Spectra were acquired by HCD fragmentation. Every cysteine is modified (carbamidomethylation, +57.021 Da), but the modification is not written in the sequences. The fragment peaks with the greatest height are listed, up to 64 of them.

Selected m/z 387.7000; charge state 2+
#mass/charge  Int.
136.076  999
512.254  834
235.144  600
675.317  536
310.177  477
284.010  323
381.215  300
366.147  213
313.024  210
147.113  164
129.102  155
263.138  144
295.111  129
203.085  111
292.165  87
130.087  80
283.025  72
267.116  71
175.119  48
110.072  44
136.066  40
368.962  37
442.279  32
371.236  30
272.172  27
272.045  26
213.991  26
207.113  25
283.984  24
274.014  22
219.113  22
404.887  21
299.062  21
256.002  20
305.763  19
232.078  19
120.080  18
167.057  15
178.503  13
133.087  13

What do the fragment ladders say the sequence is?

From precursor m/z 387.7000 and charge 2+, the neutral mass comes to 773.385 Da.

y ions in order from the C-terminus, measured from water plus a proton (19.018):
y1 147.113: +128.095 = K
y2 310.177: +163.064 = Y
y3 381.215: +71.038 = A
y4 512.254: +131.039 = M
y5 675.317: +163.063 = Y
The last y ion falls 99.08 short of MH+, which corresponds to V

It matches VYMAYK, which is 773.378 Da by calculation.

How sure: strong
Marked peaks: 129.102 is y1-H2O; 130.087 is y1-NH3; 136.076 is immonium Y; 147.113 is y1; 203.085 is internal MA; 235.144 is a2; 263.138 is b2; 267.116 is internal YM-CO; 292.165 is y2-H2O; 295.111 is internal YM; 310.177 is y2; 366.147 is internal YMA; 381.215 is y3; 512.254 is y4; 675.317 is y5